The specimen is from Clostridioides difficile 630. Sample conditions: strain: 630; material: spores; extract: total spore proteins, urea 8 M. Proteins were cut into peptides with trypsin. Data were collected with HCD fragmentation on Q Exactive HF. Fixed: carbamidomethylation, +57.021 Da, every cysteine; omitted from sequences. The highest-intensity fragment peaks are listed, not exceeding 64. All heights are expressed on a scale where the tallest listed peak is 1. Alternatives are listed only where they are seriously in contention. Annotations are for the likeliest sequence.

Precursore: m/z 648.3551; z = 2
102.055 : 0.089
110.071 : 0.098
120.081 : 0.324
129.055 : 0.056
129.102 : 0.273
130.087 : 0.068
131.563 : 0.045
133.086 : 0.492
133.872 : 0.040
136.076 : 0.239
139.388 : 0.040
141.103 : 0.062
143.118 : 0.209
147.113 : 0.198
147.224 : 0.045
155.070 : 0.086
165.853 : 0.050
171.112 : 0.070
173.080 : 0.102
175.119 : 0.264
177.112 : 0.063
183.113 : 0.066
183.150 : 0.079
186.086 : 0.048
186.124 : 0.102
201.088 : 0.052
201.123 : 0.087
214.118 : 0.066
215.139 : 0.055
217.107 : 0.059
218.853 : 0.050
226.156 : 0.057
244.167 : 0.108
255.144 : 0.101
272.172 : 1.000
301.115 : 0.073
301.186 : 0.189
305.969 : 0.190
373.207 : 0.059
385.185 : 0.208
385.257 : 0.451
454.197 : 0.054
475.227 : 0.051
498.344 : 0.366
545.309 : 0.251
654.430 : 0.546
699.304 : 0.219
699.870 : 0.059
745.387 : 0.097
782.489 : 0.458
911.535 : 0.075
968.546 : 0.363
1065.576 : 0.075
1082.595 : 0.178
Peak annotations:
- 175.119: y1
- 272.172: y2
- 385.257: y3
- 498.344: y4
- 654.430: y6
- 782.489: y7
- 911.535: y8
- 968.546: y9
- 1082.595: y10
- 214.118: b2
- 385.185: b4
- 699.304: b7
- 255.144: y2-NH3
- 1065.576: y10-NH3
- 186.124: a2
- 186.086: int(QG)
- 301.115: int(NGE)
- 102.055: Imm-E
Candidate peptides: {"[+43.0058]-GLNGEQGVIIPR": "85%"}
Mods: carbamylation on the N-terminus
Calculated monoisotopic mass: 1294.6993 Da
Explained intensity: 53%
Taxon: Clostridioides difficile
Observed mass: 1294.696 Da
Order taken from the database: G1-L2